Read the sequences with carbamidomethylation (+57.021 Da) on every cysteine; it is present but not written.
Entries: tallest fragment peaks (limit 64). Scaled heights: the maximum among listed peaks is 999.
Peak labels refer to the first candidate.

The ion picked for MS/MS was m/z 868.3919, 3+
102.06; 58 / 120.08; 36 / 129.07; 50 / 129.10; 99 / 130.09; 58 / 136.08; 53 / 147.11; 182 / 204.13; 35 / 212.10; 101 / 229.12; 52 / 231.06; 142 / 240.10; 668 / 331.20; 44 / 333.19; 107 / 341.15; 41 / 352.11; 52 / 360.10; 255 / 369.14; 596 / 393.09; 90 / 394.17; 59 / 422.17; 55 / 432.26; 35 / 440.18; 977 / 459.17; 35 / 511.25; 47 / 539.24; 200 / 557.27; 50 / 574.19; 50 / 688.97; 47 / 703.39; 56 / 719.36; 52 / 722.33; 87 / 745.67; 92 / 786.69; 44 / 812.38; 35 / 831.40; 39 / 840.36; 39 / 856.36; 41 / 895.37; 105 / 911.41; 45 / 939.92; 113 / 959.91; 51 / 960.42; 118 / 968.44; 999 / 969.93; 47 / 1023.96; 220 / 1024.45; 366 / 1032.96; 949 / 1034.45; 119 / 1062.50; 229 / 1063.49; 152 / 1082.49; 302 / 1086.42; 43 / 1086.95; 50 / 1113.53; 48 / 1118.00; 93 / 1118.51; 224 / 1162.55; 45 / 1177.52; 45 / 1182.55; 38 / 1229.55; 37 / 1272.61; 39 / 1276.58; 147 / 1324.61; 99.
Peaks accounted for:
| m/z | ion |
|---|---|
| 147.11 | y_1 +K |
| 333.19 | y_2 +W |
| 432.26 | y_3 +V |
| 703.39 | y_5 +RD |
| 1324.61 | y_11 |
| 719.36 | y_12^2 +L |
| 831.40 | y_14^2 +SH |
| 911.41 | y_15^2 +C |
| 939.92 | y_16^2 +G |
| 968.44 | y_17^2 +G |
| 1032.96 | y_18^2 +E |
| 1082.49 | y_19^2 +V |
| 1118.00 | y_20^2 +A |
| 1182.55 | y_21^2 +E |
| 240.10 | b_2 +[Gln->pyro-Glu]-QQ |
| 369.14 | b_3 +E |
| 440.18 | b_4 +A |
| 539.24 | b_5 +V |
| 129.10 | y_1-H2O |
| 130.09 | y_1-NH3 |
| 1023.96 | y_18-H2O^2 |
| 1024.45 | y_18-NH3^2 |
| 352.11 | b_3-NH3 |
| 422.17 | b_4-H2O |
| 212.10 | a_2 |
| 341.15 | a_3 |
| 511.25 | a_5 |
| 229.12 | int(VE) |
| 102.06 | imm E |
| 136.08 | imm Y |
| 1118.51 | y_20^2+i |
Best candidate: [Gln->pyro-Glu]-QQEAVEGGCSHLGQSYADRDVWK 99%
PTMs: cyclisation to pyroglutamate on the N-terminus
Calculated monoisotopic mass: 2602.1507 Da
Error: +1.2 ppm
Matched intensity: 74%
Protein match: Collagen alpha-1(III) chain (COL3A1, P02461)
Position in protein: 24-46
Organism: Homo sapiens
Stretches of unproven order: Q1-Q2, S10-H11, G13-D18, R19-D20

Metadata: The sample comes from Homo sapiens. The sample: material: colorectal tissue, microdissected cells (FFPE); clinical group: normal mucosa. Frag. method: HCD.